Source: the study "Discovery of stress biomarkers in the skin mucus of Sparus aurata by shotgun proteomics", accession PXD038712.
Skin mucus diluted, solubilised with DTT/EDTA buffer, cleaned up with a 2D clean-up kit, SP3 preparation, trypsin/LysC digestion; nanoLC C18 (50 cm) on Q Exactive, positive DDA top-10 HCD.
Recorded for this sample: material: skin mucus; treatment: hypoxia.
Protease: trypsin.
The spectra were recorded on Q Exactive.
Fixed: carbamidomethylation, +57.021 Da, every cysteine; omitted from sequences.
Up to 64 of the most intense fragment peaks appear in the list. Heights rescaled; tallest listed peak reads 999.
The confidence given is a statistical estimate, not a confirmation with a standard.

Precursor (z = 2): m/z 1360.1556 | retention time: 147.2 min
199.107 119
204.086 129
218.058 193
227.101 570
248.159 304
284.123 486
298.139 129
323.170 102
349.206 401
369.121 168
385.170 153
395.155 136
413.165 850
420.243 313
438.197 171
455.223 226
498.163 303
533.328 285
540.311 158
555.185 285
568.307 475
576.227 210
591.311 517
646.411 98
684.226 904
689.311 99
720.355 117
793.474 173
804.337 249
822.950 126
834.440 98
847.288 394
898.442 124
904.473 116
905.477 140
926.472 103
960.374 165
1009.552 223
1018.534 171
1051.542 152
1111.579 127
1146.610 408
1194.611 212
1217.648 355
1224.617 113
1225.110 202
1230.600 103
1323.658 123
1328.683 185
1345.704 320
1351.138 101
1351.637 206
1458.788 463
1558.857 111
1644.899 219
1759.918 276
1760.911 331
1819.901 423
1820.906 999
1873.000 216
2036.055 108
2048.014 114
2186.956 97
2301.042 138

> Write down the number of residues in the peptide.
24 residues.

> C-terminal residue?
That is lysine (K).

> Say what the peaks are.
684.226 (b6), 413.165 (internal-PEGE), 227.101 (internal-PE), 284.123 (internal-PEG), 1458.788 (y13), 1146.610 (y10), 349.206 (y3), 847.288 (b7), 1217.648 (y11), 1760.911 (y16 isotope), 1345.704 (y12), 420.243 (y4), 248.159 (y2), 498.163 (b4), 533.328 (y5), 555.185 (b5), 1759.918 (y16), 1009.552 (y9), 1644.899 (y15), 1873.000 (y17), 576.227 (internal-PEGEY), 1351.637 (parent-NH3^2), 1225.110 (y22^2 isotope), 1328.683 (y12-NH3), 793.474 (y7), 1018.534 (y18^2), 369.121 (b3), 960.374 (b8), 395.155 (internal-Q[-17.0265]PEG), 822.950 (y15^2), 199.107 (internal-PE-CO), 1224.617 (y22^2), 2036.055 (y18), 1351.138 (parent-H2O^2), 689.311 (internal-PEGEYL), 646.411 (y6), 2186.956 (b19)

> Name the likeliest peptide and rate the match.
CQ[-17.0265]PEGEYLDSVIQAHTDFILATTK (probable)

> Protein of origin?
Isoleucine--tRNA ligase, cytoplasmic (IARS1, A0A671U5C9), residues 1041 to 1064.

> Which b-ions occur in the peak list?
b3, b4, b5, b6, b7, b8 and b19.

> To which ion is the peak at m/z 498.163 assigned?
The ion observed at m/z 498.163 is b4. It represents the first 4 residues (CQPE), charge 1+.

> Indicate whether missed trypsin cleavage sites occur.
None present.